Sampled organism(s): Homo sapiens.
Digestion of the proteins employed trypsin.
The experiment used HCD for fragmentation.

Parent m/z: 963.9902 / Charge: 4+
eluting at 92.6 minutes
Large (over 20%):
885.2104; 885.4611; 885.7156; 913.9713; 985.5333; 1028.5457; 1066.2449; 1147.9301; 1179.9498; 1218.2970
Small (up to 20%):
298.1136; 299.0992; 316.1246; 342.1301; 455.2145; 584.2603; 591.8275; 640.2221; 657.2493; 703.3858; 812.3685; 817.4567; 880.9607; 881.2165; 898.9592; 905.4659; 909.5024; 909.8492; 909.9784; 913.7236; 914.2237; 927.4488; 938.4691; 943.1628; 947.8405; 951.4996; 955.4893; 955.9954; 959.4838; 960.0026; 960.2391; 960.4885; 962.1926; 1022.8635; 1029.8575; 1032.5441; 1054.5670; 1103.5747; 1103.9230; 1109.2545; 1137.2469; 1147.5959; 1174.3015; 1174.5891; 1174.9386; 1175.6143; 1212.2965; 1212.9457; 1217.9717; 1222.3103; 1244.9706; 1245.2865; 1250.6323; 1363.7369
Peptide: NSNPDEIEIDFETLKPSTLRELERYVTSC(+57.02)LRK [90%]
Elemental formula: C166H270N46O57S; Calculated monoisotopic mass: 3851.9364 Da; Precursor error: -1.2 ppm; Matched intensity: 62%; Protein match: Bromodomain-containing protein 4 (BRD4, O60885); Location: 646-677; Organism: Homo sapiens; Order not fixed by the main ion series: N1-S2, F11-E12, T13-K15, P16-E23, R24-K32
Peak assignments: 1179.9498 y29+++, 885.4611 y29++++ isotope, 885.7156 y29++++ 2nd isotope, 1028.5457 y25+++, 1066.2449 y26+++, 1218.2970 y30+++ isotope, 885.2104 y29++++, 985.5333 y24+++, 1147.9301 y28+++ isotope, 316.1246 b3, 947.8405 y23+++, 909.5024 y22+++, 342.1301 internal PDE, 1109.2545 y27+++, 1054.5670 y17++, 1363.7369 y22++, 299.0992 b3-NH3, 1147.5959 y28+++, 298.1136 b3-H2O, 584.2603 internal PDEIE, 455.2145 internal PDEI, 1217.9717 y30+++, 703.3858 y17+++, 817.4567 y20+++, 657.2493 b6, 640.2221 b6-NH3, 959.4838 precursor-H2O++++, 913.7236 y30++++, 591.8275 y9++